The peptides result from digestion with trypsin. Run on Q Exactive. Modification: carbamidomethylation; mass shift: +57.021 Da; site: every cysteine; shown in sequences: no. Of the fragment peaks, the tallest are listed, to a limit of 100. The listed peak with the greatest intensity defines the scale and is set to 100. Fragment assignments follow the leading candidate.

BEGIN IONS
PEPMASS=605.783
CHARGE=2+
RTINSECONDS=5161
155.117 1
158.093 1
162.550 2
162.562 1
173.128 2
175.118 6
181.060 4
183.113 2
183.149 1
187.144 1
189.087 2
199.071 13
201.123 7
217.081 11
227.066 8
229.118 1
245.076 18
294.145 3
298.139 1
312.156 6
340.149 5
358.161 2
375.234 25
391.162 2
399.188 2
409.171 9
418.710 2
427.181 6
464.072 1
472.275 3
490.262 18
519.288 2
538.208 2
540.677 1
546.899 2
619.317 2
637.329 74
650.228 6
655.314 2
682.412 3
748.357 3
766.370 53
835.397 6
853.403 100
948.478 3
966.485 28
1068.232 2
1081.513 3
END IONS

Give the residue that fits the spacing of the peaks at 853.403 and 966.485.
The gap equals 113.082 and corresponds to leucine or isoleucine (L/I), which has a residue mass of 113.084.

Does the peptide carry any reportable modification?
Modifications to report: none.

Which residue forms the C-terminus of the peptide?
That is arginine (R).

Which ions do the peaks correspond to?
| m/z | ion |
|---|---|
| 158.093 | y_1-NH3 |
| 173.128 | internal LS-CO |
| 175.118 | y_1 |
| 183.113 | internal LS-H2O |
| 201.123 | internal LS |
| 217.081 | a_2 |
| 227.066 | b_2-H2O |
| 229.118 | internal DL |
| 245.076 | b_2 |
| 340.149 | b_3-H2O |
| 358.161 | b_3 |
| 375.234 | y_3 |
| 427.181 | b_4-H2O |
| 490.262 | y_4 |
| 619.317 | y_5-H2O |
| 637.329 | y_5 |
| 748.357 | y_6-H2O |
| 766.370 | y_6 |
| 835.397 | y_7-H2O |
| 853.403 | y_7 |
| 948.478 | y_8-H2O |
| 966.485 | y_8 |
| 1081.513 | y_9 |

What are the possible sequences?
  EDLSEFDSLR	99%

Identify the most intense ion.
The m/z 853.403 peak is y_7, meaning the last 7 residues (SEFDSLR), charge 1+.

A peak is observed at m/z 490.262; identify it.
For m/z 490.262, the assignment is y_4: the last 4 residues (DSLR), charge 1+.

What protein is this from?
Epsin-2-like isoform X1 (LOC113050199, A0A6P6K8Q2, Carassius auratus), residues 387 to 396 (other genes whose proteins hold it: 2).

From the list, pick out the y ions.
y1, y3, y4, y5, y6, y7, y8 and y9.